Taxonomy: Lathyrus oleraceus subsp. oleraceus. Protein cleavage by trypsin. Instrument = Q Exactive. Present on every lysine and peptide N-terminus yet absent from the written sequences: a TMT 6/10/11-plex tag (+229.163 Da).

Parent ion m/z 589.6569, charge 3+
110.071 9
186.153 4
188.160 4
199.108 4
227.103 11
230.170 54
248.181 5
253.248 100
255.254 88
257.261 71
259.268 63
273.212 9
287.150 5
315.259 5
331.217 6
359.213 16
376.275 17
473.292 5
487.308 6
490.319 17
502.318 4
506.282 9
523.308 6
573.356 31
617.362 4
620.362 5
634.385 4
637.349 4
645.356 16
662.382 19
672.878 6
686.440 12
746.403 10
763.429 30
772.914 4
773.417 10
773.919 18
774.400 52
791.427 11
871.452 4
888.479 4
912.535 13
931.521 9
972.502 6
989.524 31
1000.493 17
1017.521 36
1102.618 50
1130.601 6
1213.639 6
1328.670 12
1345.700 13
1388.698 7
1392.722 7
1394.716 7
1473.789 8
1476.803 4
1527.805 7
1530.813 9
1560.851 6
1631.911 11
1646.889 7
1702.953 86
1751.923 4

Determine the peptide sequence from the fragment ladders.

The precursor at m/z 589.6569, charge 3+, has a neutral mass of 1765.949 Da.

y-ion ladder, read starting at the C-terminus, from H2O plus a proton (19.018):
y1 376.275: +357.257 = K(+229.16)
y2 490.319: +114.044 = N
y3 637.349: +147.030 = M(+15.99)
Mass difference, last y ion to MH+: 1129.61 = an unread stretch

Take a proton (1.007) as the start and read the b series from the N-terminus:
b1 359.213: +358.206 = E with the terminal +229.16
b2 506.282: +147.069 = F
b3 662.382: +156.100 = R
b4 791.427: +129.045 = E
b5 888.479: +97.052 = P
b6 1017.521: +129.042 = E
b7 1130.601: +113.080 = L/I
Between the last b ion and the whole peptide (MH+ - H2O): 618.34 = an unread stretch

EFREPEIM(ox)NK, calculated mass 1765.944 Da, is the peptide that was matched. The steps do not tell L from I, so the letters chosen there are not shown by the ladders.

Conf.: almost certain
Assigned peaks: 230.170 [intact tag], 331.217 [a1+], 359.213 [b1+], 376.275 [y1+], 473.292 [y2-NH3+], 490.319 [y2+], 506.282 [b2+], 573.356 [y3-CH4SO+], 634.385 [a3+], 637.349 [y3+], 645.356 [b3-NH3+], 662.382 [b3+], 686.440 [y4-CH4SO+], 763.429 [a4+], 773.417 [b4-H2O+], 774.400 [b4-NH3+], 791.427 [b4+], 871.452 [b5-NH3+], 888.479 [b5+], 912.535 [y6-CH4SO+], 989.524 [a6+], 1000.493 [b6-NH3+], 1017.521 [b6+], 1130.601 [b7+], 1213.639 [b8-CH4SO+]